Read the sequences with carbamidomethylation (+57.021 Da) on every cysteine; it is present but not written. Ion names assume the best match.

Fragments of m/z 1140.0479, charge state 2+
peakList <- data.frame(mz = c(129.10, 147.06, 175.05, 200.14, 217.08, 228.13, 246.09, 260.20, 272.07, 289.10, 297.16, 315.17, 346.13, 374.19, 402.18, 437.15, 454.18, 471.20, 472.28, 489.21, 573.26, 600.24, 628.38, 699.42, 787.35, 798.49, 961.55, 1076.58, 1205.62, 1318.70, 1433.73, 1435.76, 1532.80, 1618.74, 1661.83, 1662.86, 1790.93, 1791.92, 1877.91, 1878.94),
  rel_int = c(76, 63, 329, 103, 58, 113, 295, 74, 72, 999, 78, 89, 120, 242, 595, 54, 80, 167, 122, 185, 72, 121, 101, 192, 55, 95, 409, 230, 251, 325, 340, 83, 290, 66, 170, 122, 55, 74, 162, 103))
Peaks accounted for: 260.20 -> y2 +KI, 472.28 -> y4 +PD, 628.38 -> y5 +R, 699.42 -> y6 +A, 798.49 -> y7 +V, 961.55 -> y8 +Y, 1076.58 -> y9 +D, 1205.62 -> y10 +E, 1318.70 -> y11 +L, 1433.73 -> y12 +D, 1532.80 -> y13 +V, 1661.83 -> y14 +E, 1877.91 -> y16 +SE, 175.05 -> b1 +[Carbamyl]-M, 289.10 -> b2 +N, 402.18 -> b3 +L, 489.21 -> b4 +S, 272.07 -> b2-NH3, 471.20 -> b4-H2O, 600.24 -> b5-H2O, 147.06 -> a1, 374.19 -> a3, 200.14 -> int NL-CO, 217.08 -> int SE, 228.13 -> int NL, 297.16 -> int NLS-H2O, 315.17 -> int NLS, 346.13 -> int SEE
Proposed peptide: [Carbamyl]-MNLSEEVDLEDYVARPDKI - almost certain, 99%
Chemical formula: C97H155N25O36S | Monoisotopic mass: 2278.0787 Da | Protein's organism: Homo sapiens | Observed mass: 2278.081 Da

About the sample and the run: The sample was obtained from Homo sapiens. Sample conditions: clinical group: histologically normal; time: adult; material: monocytes; extract: basic reversed-phase peptide fractionation; method: basic reversed-phase fractionation, LTQ Orbitrap Elite; fraction: 03. MS2 fragmentation method: HCD.